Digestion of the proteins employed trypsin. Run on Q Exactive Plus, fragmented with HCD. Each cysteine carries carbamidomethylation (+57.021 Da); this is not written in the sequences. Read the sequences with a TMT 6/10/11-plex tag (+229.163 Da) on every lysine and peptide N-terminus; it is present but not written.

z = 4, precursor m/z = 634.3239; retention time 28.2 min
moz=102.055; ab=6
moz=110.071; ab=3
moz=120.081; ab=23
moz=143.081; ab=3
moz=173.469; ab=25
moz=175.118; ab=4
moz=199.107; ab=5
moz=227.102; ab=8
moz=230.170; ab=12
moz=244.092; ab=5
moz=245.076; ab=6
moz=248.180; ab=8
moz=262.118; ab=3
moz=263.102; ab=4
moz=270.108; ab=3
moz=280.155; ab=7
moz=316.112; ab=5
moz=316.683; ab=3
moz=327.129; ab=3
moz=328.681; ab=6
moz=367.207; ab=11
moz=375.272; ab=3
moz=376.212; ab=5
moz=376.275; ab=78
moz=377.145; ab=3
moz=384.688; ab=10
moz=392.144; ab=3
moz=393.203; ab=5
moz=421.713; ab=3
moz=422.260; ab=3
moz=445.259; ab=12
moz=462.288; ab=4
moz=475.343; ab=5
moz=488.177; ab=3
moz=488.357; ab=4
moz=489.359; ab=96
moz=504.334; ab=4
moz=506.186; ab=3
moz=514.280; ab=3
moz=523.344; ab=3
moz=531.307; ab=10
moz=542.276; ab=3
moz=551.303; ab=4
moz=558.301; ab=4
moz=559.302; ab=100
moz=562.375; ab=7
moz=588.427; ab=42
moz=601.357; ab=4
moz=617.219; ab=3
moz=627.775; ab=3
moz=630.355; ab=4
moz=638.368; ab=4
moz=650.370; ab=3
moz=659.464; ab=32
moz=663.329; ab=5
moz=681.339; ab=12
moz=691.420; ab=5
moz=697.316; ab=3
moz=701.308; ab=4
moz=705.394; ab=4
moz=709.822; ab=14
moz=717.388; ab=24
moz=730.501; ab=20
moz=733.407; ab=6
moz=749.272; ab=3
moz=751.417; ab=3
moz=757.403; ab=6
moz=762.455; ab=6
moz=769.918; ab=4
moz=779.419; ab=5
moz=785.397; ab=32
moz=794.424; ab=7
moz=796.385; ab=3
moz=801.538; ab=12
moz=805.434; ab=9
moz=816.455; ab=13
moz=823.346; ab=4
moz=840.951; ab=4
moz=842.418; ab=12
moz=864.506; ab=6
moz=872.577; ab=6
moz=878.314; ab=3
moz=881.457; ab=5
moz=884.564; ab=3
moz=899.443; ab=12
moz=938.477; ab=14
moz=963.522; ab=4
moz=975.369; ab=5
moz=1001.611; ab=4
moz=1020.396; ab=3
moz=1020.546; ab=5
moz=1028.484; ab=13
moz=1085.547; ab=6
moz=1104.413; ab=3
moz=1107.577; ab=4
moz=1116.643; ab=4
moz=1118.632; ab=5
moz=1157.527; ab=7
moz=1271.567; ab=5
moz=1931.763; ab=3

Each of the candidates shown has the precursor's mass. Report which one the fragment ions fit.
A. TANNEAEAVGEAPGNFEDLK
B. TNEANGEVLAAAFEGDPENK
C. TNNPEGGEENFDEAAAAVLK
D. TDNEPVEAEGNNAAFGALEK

C, TNNPEGGEENFDEAAAAVLK. b and y ions matched: 2 for A, 2 for B, 17 for C and 2 for D.

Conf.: high
Marked peaks:
376.275 → y1
489.359 → y2
588.427 → y3
659.464 → y4
730.501 → y5
801.538 → y6
872.577 → y7
1001.611 → y8
1116.643 → y9
445.259 → b2
559.302 → b3
785.397 → b5
842.418 → b6
899.443 → b7
1028.484 → b8
1157.527 → b9
1271.567 → b10
542.276 → b3-17
531.307 → a3
757.403 → a5
143.081 → int(AA)
199.107 → int(PE-28)
227.102 → int(PE)
244.092 → int(EN)
245.076 → int(DE)
262.118 → int(NF)
263.102 → int(FD)
316.112 → int(GEE)
377.145 → int(NFD)
392.144 → int(FDE)
506.186 → int(ENFD)
102.055 → imm. E
120.081 → imm. F
230.170 → cleaved tag
Probably co-isolated: YGSGSLSGFVSQDVLR (3+), giving y1 175.118, y5 630.355, b5 681.339, y6 717.388, b6 794.424, y7 816.455, b7 881.457, b8 938.477, y8 963.522, y9 1020.546, b9 1085.547, y10 1107.577